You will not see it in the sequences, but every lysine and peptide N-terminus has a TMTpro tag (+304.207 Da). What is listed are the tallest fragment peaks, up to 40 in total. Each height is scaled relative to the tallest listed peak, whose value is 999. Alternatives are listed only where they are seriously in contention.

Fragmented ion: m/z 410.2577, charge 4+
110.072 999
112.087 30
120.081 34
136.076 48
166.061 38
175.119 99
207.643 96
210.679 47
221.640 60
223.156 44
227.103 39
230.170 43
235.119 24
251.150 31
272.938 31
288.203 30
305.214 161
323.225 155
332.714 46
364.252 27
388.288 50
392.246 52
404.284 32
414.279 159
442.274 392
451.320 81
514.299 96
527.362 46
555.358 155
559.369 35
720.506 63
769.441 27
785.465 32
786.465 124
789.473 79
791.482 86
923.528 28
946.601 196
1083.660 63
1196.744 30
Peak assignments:
- immonium H, 110.072
- immonium R-NH3, 112.087
- b1++, 221.640
- internal-IH-CO, 223.156
- internal-PE, 227.103
- internal-HP, 235.119
- internal-IH, 251.150
- whole tag, 305.214
- a1+, 414.279
- b1+, 442.274
- y1+, 451.320
- a2+, 527.362
- b2+, 555.358
- y3+, 720.506
- b4+, 789.473
- y5+, 946.601
- y6+, 1083.660
- y7+, 1196.744
Possible identities:
1) HIHPELRK (99%)
PTMs: only the fixed ones
Elemental formula: C62[13C]14H126N18[15N]4O17
Monoisotopic mass: 1637.0022 Da
Error: -0.3 ppm
Bonds covered: 6 of 7
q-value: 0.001
Precursor neutral mass: 1637.002 Da

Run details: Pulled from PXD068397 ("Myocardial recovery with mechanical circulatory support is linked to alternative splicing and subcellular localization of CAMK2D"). The biological material was derived from Homo sapiens. For digestion, trypsin was used. The experiment used Q Exactive HF-X as its mass spectrometer. Multiply charged fragments may be listed at their singly charged m/z, since the data were charge-deconvoluted.